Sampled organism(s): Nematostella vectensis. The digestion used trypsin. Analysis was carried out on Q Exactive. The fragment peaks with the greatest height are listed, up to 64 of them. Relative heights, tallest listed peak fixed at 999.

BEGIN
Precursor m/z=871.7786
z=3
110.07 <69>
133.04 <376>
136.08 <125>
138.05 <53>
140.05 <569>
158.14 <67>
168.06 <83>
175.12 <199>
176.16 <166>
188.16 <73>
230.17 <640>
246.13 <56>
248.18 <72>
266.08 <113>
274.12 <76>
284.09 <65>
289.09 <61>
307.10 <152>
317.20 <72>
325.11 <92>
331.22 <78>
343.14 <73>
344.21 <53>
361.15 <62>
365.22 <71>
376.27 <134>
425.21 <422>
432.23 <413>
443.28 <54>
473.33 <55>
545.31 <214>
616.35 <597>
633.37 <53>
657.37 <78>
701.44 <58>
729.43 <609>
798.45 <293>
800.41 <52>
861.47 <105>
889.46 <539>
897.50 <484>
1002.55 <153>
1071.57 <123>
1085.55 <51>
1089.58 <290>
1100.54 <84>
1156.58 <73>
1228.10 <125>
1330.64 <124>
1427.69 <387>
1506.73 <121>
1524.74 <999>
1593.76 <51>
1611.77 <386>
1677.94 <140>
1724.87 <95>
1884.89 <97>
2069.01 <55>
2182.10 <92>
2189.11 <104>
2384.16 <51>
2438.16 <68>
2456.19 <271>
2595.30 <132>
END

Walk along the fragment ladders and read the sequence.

Precursor neutral mass is 2612.314 Da (m/z 871.7786, charge state 3+).

y series, reading in from the C-terminus, initial value water plus a proton (19.018):
y1 175.12: +156.10 = R
y3 425.21: +250.09 = a gap that could be S + Y
y5 897.50: +472.29 = a gap that could be D + K(+229.16)
y 1156.58: +259.08 = a gap that could be C(+57.02) + V, or M + Q
y 1330.64: +174.06 = possibly S + S
y 1427.69: +97.05 = P
y 1524.74: +97.05 = P
y 1611.77: +87.03 = S
y 1724.87: +113.10 = L/I
y 1884.89: +160.02 = C(+57.02)
y 2069.01: +184.12 = a gap that could be A + L/I
y 2182.10: +113.09 = L/I
MH+ exceeds the last y ion by 431.22, corresponding to a gap that could be A + M, or D + S, after taking off the terminal +229.16

Reading from the N-terminal end, the b series starts at a proton (1.007):
b1 317.20: +316.19 = S with the terminal +229.16
b2 432.23: +115.03 = D
b3 545.31: +113.08 = L/I
b4 616.35: +71.04 = A
b5 729.43: +113.08 = L/I
b6 889.46: +160.03 = C(+57.02)
b7 1002.55: +113.09 = L/I
b8 1089.58: +87.03 = S
b 2189.11: +1099.53 = an unassigned stretch
Taking water and the last b ion from MH+ leaves 406.20 = an unassigned stretch

Sequence with mass gaps: [TMT6plex]-SDLALC[Carbamidomethyl]LSPP[gap 174.06][gap 259.08][gap 472.29][gap 250.09]R. Leu and Ile weigh the same, so both are written L.

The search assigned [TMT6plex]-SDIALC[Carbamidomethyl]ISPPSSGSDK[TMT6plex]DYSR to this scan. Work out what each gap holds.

- SS: calculated 174.064, observed 174.06
- GSD: calculated 259.080, observed 259.08
- K[TMT6plex]D: calculated 472.285, observed 472.29
- YS: calculated 250.095, observed 250.09
Whole peptide: calculated 2612.316 Da, measured 2612.314.

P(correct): 0.99
Interpreted peaks:
immonium C(cam): 133.04
immonium Y: 136.08
y1: 175.12
intact tag: 230.17
LC[Carbamidomethyl]-28 internal: 246.13
LC[Carbamidomethyl] internal: 274.12
b1: 317.20
C[Carbamidomethyl]IS-18 internal: 343.14
C[Carbamidomethyl]IS internal: 361.15
y3: 425.21
b2: 432.23
b3: 545.31
b4: 616.35
a5: 701.44
b5: 729.43
a6: 861.47
b6: 889.46
y5: 897.50
b7: 1002.55
b8-18: 1071.57
b8: 1089.58
y8: 1156.58
y10: 1330.64
y11: 1427.69
y12-18: 1506.73
y12: 1524.74
y13-18: 1593.76
y13: 1611.77
y14: 1724.87
y15: 1884.89
y17: 2069.01
y18: 2182.10
b17: 2189.11